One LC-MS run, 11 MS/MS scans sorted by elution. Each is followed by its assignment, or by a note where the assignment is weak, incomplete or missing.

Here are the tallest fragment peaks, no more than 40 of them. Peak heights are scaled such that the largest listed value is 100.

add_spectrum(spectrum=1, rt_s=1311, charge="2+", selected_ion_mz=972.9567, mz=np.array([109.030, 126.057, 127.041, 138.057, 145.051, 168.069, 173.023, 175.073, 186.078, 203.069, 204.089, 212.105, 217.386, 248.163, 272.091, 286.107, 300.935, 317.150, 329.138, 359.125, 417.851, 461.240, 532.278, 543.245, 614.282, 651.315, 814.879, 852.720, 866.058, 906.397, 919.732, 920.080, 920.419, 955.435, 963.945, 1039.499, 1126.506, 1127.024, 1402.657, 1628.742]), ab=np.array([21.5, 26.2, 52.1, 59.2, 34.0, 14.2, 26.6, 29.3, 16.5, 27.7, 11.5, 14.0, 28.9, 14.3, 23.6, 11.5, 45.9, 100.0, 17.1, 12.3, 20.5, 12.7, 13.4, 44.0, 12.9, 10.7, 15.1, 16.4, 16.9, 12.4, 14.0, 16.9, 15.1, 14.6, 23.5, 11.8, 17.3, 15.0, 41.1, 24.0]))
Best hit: KAETQESGKENEAPEPNS
Conf.: 0.60
Runners-up: something unlisted (0.40)
Fragment annotation: 203.069 -> y2-NH3 | 317.150 -> y3 | 543.245 -> y5 | 614.282 -> y6 | 814.879 -> b15^2+ | 920.419 -> b17^2+ | 963.945 -> precursor-H2O^2+ | 1402.657 -> b13 | 1628.742 -> b15

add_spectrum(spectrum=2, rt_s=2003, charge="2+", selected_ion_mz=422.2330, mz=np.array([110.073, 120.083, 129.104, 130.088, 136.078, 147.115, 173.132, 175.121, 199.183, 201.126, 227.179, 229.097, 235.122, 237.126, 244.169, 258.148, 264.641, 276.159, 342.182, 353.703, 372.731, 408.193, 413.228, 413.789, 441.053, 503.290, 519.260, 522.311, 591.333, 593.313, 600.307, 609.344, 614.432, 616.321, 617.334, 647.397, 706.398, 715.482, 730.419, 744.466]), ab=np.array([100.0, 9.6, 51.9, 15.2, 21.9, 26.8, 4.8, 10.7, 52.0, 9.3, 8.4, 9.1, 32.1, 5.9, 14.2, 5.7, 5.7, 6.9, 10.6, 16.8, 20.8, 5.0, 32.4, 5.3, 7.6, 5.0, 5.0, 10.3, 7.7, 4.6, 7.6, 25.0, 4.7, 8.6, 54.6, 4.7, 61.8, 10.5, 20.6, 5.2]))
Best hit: HPSFSIR
Conf.: 0.65
Runners-up: something unlisted (0.35)
Fragment annotation: 110.073 -> Imm-H | 120.083 -> Imm-F | 173.132 -> internal SI-CO | 175.121 -> y1 | 201.126 -> internal SI | 235.122 -> b2 | 353.703 -> y6^2+ | 413.228 -> precursor-H2O^2+ | 522.311 -> y4 | 591.333 -> y5-H2O | 609.344 -> y5 | 706.398 -> y6

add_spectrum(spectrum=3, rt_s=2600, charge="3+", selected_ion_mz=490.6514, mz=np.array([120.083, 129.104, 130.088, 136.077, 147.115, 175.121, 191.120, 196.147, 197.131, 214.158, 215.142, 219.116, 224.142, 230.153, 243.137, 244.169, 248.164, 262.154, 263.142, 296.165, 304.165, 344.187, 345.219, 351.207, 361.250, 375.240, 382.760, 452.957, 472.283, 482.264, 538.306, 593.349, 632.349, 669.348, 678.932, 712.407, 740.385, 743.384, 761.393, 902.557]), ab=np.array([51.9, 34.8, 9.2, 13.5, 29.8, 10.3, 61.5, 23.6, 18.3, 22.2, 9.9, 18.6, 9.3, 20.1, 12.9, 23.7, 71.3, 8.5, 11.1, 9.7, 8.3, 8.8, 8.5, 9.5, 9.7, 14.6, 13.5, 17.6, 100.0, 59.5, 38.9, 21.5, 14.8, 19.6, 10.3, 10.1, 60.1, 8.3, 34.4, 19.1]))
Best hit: LPTKKPVLTGIFR
Conf.: 0.90
Runners-up: none
Fragment annotation: 120.083 -> Imm-F | 175.121 -> y1 | 382.760 -> b7^2+ | 452.957 -> y12^3+ | 593.349 -> y5 | 678.932 -> y12^2+ | 902.557 -> y8
Further peaks fit a co-eluting peptide: QIAMYLSR, 2+, precursor 491.27. Ions: 262.154 -> y2 | 375.240 -> y3 | 538.306 -> y4 | 669.348 -> y5 | 740.385 -> y6

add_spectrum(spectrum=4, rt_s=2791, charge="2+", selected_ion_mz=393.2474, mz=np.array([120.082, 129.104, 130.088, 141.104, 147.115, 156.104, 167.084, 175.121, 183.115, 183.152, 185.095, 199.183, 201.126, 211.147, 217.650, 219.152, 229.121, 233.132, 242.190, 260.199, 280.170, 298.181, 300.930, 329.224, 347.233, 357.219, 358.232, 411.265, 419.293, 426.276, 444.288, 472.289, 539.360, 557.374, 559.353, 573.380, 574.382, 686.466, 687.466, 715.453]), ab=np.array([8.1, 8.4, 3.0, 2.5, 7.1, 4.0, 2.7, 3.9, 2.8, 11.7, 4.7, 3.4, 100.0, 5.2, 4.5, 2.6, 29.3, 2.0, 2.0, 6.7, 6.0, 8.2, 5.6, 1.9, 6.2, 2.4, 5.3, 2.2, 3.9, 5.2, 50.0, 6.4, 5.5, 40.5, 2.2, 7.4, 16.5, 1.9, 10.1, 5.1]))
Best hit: DIIPSIK
Conf.: 0.90
Runners-up: none
Fragment annotation: 129.104 -> y1-H2O | 130.088 -> y1-NH3 | 147.115 -> y1 | 167.084 -> internal PS-H2O | 183.152 -> internal IP-CO | 185.095 -> internal PS | 201.126 -> a2 | 211.147 -> internal IP | 229.121 -> b2 | 242.190 -> y2-H2O | 260.199 -> y2 | 280.170 -> internal IPS-H2O | 298.181 -> internal IPS | 329.224 -> y3-H2O | 347.233 -> y3 | 411.265 -> internal IIPS | 426.276 -> y4-H2O | 444.288 -> y4 | 539.360 -> y5-H2O | 557.374 -> y5

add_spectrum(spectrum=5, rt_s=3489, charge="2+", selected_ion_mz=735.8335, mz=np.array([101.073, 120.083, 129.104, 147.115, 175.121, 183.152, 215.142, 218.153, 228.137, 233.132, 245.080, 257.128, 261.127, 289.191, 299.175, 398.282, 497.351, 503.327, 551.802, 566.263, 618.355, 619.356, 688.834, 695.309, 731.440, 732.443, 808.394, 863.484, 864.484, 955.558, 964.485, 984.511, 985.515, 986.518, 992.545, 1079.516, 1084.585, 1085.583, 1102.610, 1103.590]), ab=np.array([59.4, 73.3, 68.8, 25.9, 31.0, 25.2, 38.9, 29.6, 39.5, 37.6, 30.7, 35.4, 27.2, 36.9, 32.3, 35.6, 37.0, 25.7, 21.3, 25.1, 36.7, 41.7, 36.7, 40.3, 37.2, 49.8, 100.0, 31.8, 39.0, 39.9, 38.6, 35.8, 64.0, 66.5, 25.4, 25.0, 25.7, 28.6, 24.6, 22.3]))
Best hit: EDFDGVLEEFDR
Conf.: 0.99
Runners-up: none
Fragment annotation: 120.083 -> Imm-F | 175.121 -> y1 | 245.080 -> b2 | 566.263 -> y4 | 695.309 -> y5 | 808.394 -> y6 | 964.485 -> y8 | 1079.516 -> y9
Further peaks fit a co-eluting peptide: KVAVVEENDVQQMIDTLAAK, 3+, precursor 734.40. Ions: 147.115 -> y1 | 218.153 -> y2 | 289.191 -> y3 | 398.282 -> b4 | 497.351 -> b5 | 503.327 -> y5 | 618.355 -> y6 | 731.440 -> y7 | 984.511 -> b9

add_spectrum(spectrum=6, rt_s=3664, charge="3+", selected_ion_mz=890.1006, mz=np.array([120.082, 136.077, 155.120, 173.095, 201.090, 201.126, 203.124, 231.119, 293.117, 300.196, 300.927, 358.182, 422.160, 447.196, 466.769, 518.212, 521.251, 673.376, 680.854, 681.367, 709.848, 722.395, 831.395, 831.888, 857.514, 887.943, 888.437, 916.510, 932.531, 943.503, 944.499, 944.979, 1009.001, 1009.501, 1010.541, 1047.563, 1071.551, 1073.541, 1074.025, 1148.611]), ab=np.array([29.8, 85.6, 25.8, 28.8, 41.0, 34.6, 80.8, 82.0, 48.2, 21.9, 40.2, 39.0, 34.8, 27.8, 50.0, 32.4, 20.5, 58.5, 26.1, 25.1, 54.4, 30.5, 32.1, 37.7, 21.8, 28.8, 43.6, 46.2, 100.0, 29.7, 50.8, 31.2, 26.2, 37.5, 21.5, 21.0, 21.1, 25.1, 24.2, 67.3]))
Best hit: not identified

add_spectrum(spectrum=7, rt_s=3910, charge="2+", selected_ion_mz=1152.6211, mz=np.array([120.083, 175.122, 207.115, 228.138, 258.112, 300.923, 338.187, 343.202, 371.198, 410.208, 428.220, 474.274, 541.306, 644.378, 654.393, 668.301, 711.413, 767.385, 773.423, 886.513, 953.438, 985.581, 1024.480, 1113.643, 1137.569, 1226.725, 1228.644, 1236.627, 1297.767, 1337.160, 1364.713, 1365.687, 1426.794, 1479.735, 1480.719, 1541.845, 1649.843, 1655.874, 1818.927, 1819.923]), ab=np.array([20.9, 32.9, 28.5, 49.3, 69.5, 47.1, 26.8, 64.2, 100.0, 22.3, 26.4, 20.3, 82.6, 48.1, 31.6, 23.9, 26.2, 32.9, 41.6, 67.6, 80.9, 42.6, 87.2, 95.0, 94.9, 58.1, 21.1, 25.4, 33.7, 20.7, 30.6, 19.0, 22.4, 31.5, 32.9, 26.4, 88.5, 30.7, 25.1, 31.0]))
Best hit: no confident match

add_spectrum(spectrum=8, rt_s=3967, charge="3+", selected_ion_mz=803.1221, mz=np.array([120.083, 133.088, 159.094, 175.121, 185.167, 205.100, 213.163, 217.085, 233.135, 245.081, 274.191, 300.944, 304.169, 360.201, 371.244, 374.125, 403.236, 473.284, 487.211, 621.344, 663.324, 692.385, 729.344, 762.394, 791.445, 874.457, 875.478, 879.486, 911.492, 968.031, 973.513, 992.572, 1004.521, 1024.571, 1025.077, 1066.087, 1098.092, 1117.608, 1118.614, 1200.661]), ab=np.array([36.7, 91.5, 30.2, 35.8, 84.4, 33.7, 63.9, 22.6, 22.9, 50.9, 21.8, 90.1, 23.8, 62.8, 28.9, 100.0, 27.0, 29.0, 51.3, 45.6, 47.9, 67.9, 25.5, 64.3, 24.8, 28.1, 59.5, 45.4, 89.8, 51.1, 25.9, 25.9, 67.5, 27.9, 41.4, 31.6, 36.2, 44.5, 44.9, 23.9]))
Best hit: LVM[Oxidation]LLTDASAIRDVLLFPTM[Oxidation]R
Conf.: 0.90
Runners-up: none
Fragment annotation: 120.083 -> Imm-F | 175.121 -> y1 | 185.167 -> a2 | 213.163 -> b2 | 360.201 -> b3 | 473.284 -> b4 | 879.486 -> y16-CH4SO^2+ | 911.492 -> y16^2+ | 968.031 -> y17^2+ | 992.572 -> y8 | 1024.571 -> y18^2+ | 1025.077 -> y18^2+ 13C | 1098.092 -> y19^2+

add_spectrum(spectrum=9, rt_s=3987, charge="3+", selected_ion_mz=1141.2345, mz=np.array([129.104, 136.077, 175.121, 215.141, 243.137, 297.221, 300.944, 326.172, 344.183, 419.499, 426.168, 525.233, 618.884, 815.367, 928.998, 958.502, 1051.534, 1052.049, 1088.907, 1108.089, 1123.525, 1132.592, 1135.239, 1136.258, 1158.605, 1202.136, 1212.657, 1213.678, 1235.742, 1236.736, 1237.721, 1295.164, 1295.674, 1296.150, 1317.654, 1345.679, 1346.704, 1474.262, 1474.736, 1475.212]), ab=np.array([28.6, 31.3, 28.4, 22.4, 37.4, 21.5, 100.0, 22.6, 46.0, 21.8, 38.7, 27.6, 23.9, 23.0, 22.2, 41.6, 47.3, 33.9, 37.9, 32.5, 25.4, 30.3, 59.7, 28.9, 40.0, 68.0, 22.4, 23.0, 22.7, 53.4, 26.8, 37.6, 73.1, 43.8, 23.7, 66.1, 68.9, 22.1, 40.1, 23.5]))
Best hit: IETMEQTWSTIMNGLEETKQIEAQNIVER
Conf.: 0.90
Runners-up: none
Fragment annotation: 175.121 -> y1 | 215.141 -> a2 | 243.137 -> b2 | 326.172 -> b3-H2O | 344.183 -> b3 | 815.367 -> b7-H2O | 928.998 -> y16^2+ | 958.502 -> y8 | 1051.534 -> y18^2+ | 1108.089 -> y19^2+ | 1135.239 -> precursor-H2O^3+ | 1158.605 -> y20^2+ | 1202.136 -> y21^2+ | 1295.164 -> y22^2+ | 1295.674 -> y22^2+ 13C | 1345.679 -> y23^2+ | 1474.262 -> y25^2+

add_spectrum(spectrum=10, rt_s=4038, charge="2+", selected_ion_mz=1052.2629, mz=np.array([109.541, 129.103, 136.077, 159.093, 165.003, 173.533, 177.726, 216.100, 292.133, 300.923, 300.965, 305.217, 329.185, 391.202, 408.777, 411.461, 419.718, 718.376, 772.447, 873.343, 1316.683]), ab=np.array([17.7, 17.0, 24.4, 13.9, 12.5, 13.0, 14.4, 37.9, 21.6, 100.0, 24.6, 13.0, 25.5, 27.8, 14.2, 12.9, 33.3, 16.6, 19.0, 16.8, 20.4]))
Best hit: no peptide assigned

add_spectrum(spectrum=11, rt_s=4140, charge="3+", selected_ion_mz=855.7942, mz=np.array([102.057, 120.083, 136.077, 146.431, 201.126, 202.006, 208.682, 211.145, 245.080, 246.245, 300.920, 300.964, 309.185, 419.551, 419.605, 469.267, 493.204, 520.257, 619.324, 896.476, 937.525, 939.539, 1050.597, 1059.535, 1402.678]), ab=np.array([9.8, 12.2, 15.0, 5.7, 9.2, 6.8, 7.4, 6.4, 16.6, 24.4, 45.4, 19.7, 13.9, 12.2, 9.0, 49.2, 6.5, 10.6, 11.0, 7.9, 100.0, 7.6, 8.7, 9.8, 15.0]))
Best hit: no confident match

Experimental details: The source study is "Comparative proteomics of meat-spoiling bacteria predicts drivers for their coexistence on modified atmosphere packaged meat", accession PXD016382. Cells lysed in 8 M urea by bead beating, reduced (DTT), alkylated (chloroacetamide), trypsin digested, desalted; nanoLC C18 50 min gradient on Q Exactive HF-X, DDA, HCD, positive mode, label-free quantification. Sample conditions: material: bacterial cells; medium: meat simulation medium; time: exponential growth phase. Enzyme: trypsin. These are HCD spectra acquired on Q Exactive HF-X.